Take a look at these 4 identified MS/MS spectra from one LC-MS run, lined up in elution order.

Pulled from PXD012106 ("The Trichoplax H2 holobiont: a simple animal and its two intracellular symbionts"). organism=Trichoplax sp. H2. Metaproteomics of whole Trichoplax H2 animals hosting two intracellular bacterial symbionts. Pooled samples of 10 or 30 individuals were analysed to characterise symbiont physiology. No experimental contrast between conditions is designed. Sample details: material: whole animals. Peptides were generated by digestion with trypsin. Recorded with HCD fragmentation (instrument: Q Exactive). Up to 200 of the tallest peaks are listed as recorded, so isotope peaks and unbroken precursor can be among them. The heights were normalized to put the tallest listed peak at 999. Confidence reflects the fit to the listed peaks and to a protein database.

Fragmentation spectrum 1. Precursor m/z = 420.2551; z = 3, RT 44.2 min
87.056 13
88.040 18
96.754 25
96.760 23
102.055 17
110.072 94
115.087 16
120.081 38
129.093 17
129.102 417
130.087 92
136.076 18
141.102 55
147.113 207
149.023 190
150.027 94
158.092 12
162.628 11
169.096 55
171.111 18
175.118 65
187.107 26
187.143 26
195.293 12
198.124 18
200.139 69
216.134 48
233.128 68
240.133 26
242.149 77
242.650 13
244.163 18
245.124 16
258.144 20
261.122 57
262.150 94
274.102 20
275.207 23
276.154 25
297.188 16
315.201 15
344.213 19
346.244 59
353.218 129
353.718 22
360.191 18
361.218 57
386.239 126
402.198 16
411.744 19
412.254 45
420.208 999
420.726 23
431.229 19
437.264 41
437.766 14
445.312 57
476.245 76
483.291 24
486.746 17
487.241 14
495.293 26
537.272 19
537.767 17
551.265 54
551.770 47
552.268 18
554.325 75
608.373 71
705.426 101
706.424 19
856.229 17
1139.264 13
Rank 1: SKVAPAPYVAKK
Estimated confidence: secure, 99%
Elemental formula: C59H99N15O15
Share of listed intensity explained: 39%
Backbone bonds with an ion: 10 of 11
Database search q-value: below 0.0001
Measured neutral mass: 1257.743 Da
Peak identities: y1-H2O at 129.102 | y1-NH3 at 130.087 | immonium Y at 136.076 | y1 at 147.113 | b2-H2O at 198.124 | b2 at 216.134 | internal APA at 240.133 | b5++ at 242.149 | b5++ M+1 at 242.650 | y2 at 275.207 | b3-H2O at 297.188 | b3 at 315.201 | y3 at 346.244 | y6++ at 353.218 | y6++ M+1 at 353.718 | internal PYV at 360.191 | b4 at 386.239 | internal APYV at 431.229 | y8++ at 437.264 | y8++ M+1 at 437.766 | y4 at 445.312 | b5 at 483.291 | b6 at 554.325 | y5 at 608.373 | y6 at 705.426 | y6 M+1 at 706.424

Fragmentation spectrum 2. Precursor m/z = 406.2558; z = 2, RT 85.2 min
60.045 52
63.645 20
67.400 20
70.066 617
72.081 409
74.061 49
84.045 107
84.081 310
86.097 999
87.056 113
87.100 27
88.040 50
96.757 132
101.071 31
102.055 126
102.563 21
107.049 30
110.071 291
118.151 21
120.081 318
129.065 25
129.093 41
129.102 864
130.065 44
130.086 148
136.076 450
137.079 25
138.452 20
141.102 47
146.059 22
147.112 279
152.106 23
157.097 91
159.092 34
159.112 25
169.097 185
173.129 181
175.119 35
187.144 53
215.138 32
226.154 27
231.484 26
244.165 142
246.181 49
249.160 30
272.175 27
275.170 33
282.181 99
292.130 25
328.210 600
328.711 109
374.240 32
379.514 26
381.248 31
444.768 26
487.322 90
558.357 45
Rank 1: GVPAIVQK
Estimated confidence: secure, 99%
Elemental formula: C37H66N10O10
Share of listed intensity explained: 68%
Backbone bonds with an ion: 6 of 7
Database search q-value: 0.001
Measured neutral mass: 810.497 Da
Peak identities: immonium P at 70.066 | immonium V at 72.081 | immonium Q-NH3 at 84.045 | immonium K-NH3 at 84.081 | immonium L/I at 86.097 | immonium L/I M+1 at 87.100 | immonium Q at 101.071 | a2 at 129.102 | y1-NH3 at 130.086 | internal PA-CO at 141.102 | y1 at 147.112 | b2 at 157.097 | internal PA at 169.097 | a3 at 226.154 | y4++ at 244.165 | y2 at 275.170 | internal PAI at 282.181 | y6++ at 328.210 | y6++ M+1 at 328.711 | y3 at 374.240 | internal VPAI at 381.248 | y4 at 487.322 | y5 at 558.357

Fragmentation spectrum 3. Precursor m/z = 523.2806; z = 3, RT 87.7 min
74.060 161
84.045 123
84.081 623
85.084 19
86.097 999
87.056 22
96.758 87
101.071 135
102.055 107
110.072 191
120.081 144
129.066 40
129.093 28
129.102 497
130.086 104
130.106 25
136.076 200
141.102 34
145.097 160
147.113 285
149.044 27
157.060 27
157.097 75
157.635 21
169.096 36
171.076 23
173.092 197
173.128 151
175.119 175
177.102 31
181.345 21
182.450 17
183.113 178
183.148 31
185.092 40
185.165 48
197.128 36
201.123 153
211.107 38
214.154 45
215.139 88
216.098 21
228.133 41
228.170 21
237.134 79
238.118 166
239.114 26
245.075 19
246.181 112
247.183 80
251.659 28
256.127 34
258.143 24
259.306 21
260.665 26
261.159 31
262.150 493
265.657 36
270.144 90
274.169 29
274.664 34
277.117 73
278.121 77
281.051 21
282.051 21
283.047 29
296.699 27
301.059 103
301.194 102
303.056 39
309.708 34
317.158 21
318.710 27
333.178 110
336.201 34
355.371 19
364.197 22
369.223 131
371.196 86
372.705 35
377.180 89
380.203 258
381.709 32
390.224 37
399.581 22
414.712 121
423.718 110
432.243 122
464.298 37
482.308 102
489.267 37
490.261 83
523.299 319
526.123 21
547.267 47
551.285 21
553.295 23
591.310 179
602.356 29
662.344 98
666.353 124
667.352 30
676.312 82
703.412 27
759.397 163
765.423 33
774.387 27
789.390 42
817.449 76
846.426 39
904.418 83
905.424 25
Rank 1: KVVHTVDIEDVGEK
Estimated confidence: secure, 99%
Elemental formula: C68H114N18O24
Share of listed intensity explained: 37%
Backbone bonds with an ion: 9 of 13
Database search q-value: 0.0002
Measured neutral mass: 1566.820 Da
Peak identities: y1++ at 74.060 | immonium E-H2O at 84.045 | immonium K-NH3 at 84.081 | immonium K-NH3 M+1 at 85.084 | immonium L/I at 86.097 | immonium E at 102.055 | immonium H at 110.072 | y1-H2O at 129.102 | y1-NH3 at 130.086 | y1-H2O M+1 at 130.106 | y1 at 147.113 | b2 at 228.170 | y2-H2O at 258.143 | b5-H2O++ at 274.169 | b5-NH3++ at 274.664 | y3 at 333.178 | internal VVH at 336.201 | b7-NH3++ at 381.709 | b7++ at 390.224 | y4 at 432.243 | b4 at 464.298 | y5 at 547.267 | y6 at 676.312 | y7 at 789.390 | y8 at 904.418 | y8 M+1 at 905.424

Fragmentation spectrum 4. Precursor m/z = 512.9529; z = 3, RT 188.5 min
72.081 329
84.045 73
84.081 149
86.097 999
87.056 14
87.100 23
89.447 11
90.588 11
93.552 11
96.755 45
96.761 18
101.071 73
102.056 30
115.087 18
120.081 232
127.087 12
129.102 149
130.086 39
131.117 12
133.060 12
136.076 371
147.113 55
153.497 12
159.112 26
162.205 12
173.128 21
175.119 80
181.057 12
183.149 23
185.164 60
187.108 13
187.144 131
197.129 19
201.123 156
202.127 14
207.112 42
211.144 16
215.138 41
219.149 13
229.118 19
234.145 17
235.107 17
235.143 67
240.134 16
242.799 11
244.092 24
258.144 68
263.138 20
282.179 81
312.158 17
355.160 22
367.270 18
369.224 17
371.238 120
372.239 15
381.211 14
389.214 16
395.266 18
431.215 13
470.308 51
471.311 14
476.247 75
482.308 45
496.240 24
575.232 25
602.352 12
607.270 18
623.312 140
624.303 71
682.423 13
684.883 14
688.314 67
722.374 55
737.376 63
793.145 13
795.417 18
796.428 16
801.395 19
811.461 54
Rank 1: EKPLALYVFSNQK
Estimated confidence: secure, 99%
Elemental formula: C72H113N17O20
Share of listed intensity explained: 67%
Backbone bonds with an ion: 6 of 12
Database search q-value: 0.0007
Measured neutral mass: 1535.837 Da
Peak identities: immonium V at 72.081 | immonium E-H2O at 84.045 | immonium K-NH3 at 84.081 | immonium L/I at 86.097 | immonium N at 87.056 | immonium L/I M+1 at 87.100 | immonium Q at 101.071 | a1 at 102.056 | immonium F at 120.081 | y1-H2O at 129.102 | y1-NH3 at 130.086 | immonium Y at 136.076 | y1 at 147.113 | internal PL-CO at 183.149 | internal FS-CO at 207.112 | internal PL at 211.144 | internal FS at 235.107 | internal YV-CO at 235.143 | b2-H2O at 240.134 | b2 at 258.144 | internal YV at 263.138 | internal PLA at 282.179 | y5++ at 312.158 | y3 at 389.214 | internal PLAL at 395.266 | y4 at 476.247 | y5 at 623.312 | y6 at 722.374
Probably co-isolated: KSEDDLLLQDFSK [z=3] - y2 at 234.145 | y3 at 381.211 | y4 at 496.240 | b5 at 575.232 | b6 at 688.314 | y6 at 737.376 | b7 at 801.395